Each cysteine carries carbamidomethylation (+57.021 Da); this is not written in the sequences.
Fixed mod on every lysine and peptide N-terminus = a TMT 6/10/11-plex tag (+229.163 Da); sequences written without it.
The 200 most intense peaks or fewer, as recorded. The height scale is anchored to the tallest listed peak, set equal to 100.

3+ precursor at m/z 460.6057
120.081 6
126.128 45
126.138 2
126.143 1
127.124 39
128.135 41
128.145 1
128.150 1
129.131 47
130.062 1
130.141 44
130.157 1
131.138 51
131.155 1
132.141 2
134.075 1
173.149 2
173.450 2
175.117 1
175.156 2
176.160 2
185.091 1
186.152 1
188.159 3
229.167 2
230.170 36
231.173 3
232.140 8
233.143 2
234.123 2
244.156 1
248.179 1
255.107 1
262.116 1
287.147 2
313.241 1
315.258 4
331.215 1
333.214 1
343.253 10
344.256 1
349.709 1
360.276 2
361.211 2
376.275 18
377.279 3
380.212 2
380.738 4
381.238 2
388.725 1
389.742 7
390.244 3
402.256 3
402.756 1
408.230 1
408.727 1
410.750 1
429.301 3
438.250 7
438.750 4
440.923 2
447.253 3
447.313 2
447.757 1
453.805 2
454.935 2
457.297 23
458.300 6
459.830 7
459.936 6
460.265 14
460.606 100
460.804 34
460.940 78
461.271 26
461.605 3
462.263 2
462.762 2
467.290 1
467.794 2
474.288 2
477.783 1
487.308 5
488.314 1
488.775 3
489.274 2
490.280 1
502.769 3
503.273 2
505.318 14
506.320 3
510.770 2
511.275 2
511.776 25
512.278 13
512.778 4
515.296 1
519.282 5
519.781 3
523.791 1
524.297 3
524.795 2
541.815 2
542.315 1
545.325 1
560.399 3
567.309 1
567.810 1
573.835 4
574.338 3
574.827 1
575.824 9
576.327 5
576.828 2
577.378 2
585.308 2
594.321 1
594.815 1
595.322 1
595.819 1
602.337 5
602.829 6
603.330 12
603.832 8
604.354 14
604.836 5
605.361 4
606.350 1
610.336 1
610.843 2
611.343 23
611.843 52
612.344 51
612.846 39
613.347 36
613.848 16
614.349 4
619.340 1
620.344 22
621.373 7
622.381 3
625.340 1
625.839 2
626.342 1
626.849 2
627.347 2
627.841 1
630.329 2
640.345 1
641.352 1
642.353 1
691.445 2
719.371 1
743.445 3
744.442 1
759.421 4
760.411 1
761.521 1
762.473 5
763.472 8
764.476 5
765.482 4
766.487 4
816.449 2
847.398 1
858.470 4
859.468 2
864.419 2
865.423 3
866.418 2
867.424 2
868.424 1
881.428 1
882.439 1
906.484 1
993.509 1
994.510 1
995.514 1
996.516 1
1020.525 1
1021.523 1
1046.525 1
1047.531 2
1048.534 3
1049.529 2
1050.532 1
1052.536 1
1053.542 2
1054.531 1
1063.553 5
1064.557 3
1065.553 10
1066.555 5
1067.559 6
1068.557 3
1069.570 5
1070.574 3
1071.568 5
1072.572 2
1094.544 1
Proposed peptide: LNFRDEK (99%)
Mods: only the fixed ones
Theoretical neutral mass: 1378.7974 Da
Precursor mass error: -1.6 ppm
Precursor neutral mass: 1378.795 Da
Residues whose order the peaks leave open: none
Fragment matches: 376.275 y1 +K | 505.318 y2 +E | 620.344 y3 +D | 388.725 y4²⁺ +R | 462.263 y5²⁺ +F | 519.282 y6²⁺ +N | 343.253 b1 +L | 457.297 b2 +N | 380.738 b4²⁺ +FR | 438.250 b5²⁺ +D | 502.769 b6²⁺ +E | 487.308 y2-H2O | 244.156 y2-H2O²⁺ | 602.337 y3-H2O | 759.421 y4-NH3 | 380.212 y4-NH3²⁺ | 906.484 y5-NH3 | 1020.525 y6-NH3 | 510.770 y6-NH3²⁺ | 743.445 b4-NH3 | 858.470 b5-NH3 | 315.258 a1 | 429.301 a2 | 454.935 prec-NH3³⁺ | 460.606 prec³⁺ | 120.081 F immonium | 230.170 cleaved tag | 126.128 reporter ion | 127.124 reporter ion | 128.135 reporter ion | 129.131 reporter ion | 130.141 reporter ion | 131.138 reporter ion | 132.141 reporter ion M+1 | 231.173 cleaved tag M+1 | 344.256 b1 M+1 | 377.279 y1 M+1 | 381.238 b4²⁺ M+1 | 438.750 b5²⁺ M+1 | 458.300 b2 M+1 | 460.940 prec³⁺ M+1 | 461.271 prec³⁺ M+2 | 461.605 prec³⁺ M+3 | 462.762 y5²⁺ M+1 | 488.314 y2-H2O M+1 | 503.273 b6²⁺ M+1 | 506.320 y2 M+1 | 511.275 y6-NH3²⁺ M+1 | 519.781 y6²⁺ M+1 | 744.442 b4-NH3 M+1 | 859.468 b5-NH3 M+1 | 1021.523 y6-NH3 M+1

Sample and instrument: The sample is from Arabidopsis thaliana. Conditions of this sample: material: seedling. Proteins were proteolysed with trypsin. Fragmentation by HCD; spectra measured on Q Exactive.